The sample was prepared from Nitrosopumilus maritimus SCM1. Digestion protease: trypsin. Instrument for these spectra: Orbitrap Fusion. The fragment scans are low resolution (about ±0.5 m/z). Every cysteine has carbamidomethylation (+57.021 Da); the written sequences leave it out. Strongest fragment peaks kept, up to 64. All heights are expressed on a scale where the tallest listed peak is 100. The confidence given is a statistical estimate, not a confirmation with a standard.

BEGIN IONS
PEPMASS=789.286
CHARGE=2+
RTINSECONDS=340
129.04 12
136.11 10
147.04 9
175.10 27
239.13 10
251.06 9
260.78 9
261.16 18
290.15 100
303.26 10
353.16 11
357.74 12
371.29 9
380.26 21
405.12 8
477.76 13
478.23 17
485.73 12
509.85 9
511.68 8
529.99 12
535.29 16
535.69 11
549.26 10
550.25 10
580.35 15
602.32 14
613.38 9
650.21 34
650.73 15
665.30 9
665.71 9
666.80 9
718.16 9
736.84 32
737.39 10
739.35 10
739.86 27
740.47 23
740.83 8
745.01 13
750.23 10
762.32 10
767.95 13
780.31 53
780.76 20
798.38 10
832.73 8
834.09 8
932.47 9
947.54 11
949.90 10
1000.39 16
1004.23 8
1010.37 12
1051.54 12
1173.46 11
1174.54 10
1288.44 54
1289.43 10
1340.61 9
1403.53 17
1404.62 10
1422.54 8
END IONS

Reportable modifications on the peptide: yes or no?
No.

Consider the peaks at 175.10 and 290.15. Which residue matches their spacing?
Subtraction gives 115.05, which matches the residue mass of aspartate (D) (115.03).

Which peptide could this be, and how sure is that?
YDDDDRYDDDDR (prob. 0.99)

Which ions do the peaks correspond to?
175.10 → y1
251.06 → a2
261.16 → b2-H2O
290.15 → y2
405.12 → y3
477.76 → y7²⁺
535.29 → y8²⁺
650.21 → y10²⁺
762.32 → b6-H2O
798.38 → y6
1173.46 → b9
1174.54 → b9 isotope
1288.44 → b10
1289.43 → b10 isotope
1403.53 → b11
1404.62 → b11 isotope

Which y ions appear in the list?
y1, y2, y3, y6, y7, y8 and y10.

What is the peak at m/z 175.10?
For m/z 175.10, the assignment is y1: the last residue (R), charge 1+.